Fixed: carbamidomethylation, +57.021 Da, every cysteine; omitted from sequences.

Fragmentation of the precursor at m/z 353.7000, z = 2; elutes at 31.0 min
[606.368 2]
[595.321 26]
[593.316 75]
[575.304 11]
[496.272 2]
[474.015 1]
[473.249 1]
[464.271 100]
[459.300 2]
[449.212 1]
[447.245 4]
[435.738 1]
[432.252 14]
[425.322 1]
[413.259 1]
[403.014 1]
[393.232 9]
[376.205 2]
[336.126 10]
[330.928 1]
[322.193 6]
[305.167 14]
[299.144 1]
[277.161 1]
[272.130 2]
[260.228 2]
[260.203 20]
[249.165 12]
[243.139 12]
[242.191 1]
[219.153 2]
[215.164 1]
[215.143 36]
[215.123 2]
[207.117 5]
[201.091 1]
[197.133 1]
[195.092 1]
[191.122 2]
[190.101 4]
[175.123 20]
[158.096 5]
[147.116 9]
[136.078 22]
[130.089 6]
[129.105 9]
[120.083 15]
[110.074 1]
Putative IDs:
  IEAAFR | 0.55
Measured neutral mass: 705.385 Da
Peaks accounted for:
215.143  a2
120.083  F immonium
243.139  b2
575.304  y5-H2O
393.232  y3
322.193  y2
376.205  y3-NH3

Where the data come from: Source species: Homo sapiens. The peptides result from digestion with trypsin. The fragmentation method was HCD.